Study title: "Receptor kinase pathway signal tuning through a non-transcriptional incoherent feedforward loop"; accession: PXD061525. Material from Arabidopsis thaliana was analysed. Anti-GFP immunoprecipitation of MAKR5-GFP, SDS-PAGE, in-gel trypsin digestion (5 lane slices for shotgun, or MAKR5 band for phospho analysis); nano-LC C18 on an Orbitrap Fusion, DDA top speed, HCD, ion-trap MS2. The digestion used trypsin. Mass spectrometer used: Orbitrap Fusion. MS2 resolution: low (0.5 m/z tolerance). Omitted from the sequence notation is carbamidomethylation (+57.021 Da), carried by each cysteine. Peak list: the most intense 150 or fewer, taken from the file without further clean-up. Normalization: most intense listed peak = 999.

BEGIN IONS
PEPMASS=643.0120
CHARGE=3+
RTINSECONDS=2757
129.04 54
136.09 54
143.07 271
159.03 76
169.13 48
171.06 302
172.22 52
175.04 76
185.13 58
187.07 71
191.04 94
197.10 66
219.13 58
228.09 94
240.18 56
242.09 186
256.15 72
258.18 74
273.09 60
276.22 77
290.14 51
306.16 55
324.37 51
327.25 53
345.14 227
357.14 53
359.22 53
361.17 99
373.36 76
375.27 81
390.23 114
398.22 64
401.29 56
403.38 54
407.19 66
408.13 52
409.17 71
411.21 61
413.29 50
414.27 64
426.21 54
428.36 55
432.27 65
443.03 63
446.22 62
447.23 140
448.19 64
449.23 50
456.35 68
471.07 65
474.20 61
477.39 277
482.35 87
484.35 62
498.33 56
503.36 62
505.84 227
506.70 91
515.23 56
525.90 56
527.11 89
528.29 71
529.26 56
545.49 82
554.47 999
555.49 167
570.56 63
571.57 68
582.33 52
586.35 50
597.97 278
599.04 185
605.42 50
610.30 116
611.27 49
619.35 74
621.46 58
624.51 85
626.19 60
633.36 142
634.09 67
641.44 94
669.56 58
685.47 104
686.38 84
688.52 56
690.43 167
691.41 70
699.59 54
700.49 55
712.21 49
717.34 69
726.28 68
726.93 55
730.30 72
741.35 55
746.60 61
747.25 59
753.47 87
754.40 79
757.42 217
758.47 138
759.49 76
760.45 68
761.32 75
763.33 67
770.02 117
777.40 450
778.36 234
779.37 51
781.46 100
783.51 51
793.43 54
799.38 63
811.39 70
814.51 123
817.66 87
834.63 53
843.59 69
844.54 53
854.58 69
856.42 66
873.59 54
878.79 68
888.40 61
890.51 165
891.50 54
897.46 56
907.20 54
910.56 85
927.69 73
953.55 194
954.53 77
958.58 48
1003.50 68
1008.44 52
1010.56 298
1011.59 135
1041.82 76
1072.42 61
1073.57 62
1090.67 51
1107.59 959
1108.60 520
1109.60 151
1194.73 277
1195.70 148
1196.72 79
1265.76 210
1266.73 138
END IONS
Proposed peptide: AVAFSSVASPGPVFQHGLR - firm
Chemical formula: C88H135N25O24
Monoisotopic mass: 1926.0112 Da
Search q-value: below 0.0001
Precursor neutral mass: 1926.014 Da
Matched peaks: 143.07 a2; 171.06 b2; 175.04 y1; 242.09 b3; 345.14 y3; 477.39 y8^2; 482.35 y4; 505.84 y9^2; 554.47 y10^2; 597.97 y11^2; 610.30 y5; 611.27 y5 13C; 624.51 y12-H2O^2; 633.36 y12^2; 757.42 y6; 758.47 y6 13C; 770.02 y15^2; 856.42 y7; 953.55 y8; 954.53 y8 13C; 1010.56 y9; 1011.59 y9 13C; 1107.59 y10; 1108.60 y10 13C; 1194.73 y11; 1195.70 y11 13C; 1265.76 y12; 1266.73 y12 13C